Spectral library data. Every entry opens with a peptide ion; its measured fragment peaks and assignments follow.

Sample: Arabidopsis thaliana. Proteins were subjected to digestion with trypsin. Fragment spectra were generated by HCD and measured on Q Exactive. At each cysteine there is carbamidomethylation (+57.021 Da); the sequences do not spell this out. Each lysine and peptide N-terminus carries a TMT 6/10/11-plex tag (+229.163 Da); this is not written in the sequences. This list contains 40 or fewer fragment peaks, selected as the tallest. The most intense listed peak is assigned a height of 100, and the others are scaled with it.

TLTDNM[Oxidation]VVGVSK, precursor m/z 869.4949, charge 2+
173.457 3
230.170 19 cleaved tag
303.223 3 a1
331.217 8 b1
376.275 7 y1
444.302 6 b2
463.307 11 y2
545.352 4 b3
562.376 3 y3
619.397 14 y4
660.376 16 b4
718.466 10 y5
746.426 4 a5
774.419 6 b5
801.970 3
815.495 3
816.472 4
817.537 4 y6
828.491 7
828.987 11
829.479 7
837.001 10
837.496 100 precursor-64^2
857.458 6 b6-64
860.485 4 precursor-18^2
860.986 5 precursor-17^2
900.574 4 y7-64
902.517 6
956.525 7 b7-64
1014.613 8 y8-64
1055.591 6 b8-64
1112.614 3 b9-64
1129.640 3 y9-64
1211.682 3 b10-64
1230.690 4 y10-64
1516.860 3
1517.867 5
1518.861 6
1519.862 7
1581.819 3
Certainty: 0.99

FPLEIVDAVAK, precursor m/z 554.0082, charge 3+
143.118 3 int. AV-28
171.112 2 int. AV
173.451 5
187.071 2 int. DA
215.102 6 int. VD
230.169 10 cleaved tag
237.649 3
286.139 4 int. VDA
328.186 7 int. IVD
349.242 2 a1
358.711 5
376.275 30 y1
377.234 12 b1
377.287 4
415.252 5
446.311 3
447.312 73 y2
464.784 2
523.347 3
543.333 3
546.381 26 y3
559.378 2 a3
560.303 3
587.375 13 b3
617.418 12 y4
688.423 4 a4
715.419 4 y5-17
716.417 100 b4
732.444 26 y5
734.434 2
752.400 4
752.904 6
801.510 4 a5
828.501 2
829.501 42 b5
832.504 3
928.573 3 b6
1043.599 11 b7
1045.596 2
1114.634 6 b8
Certainty: 0.99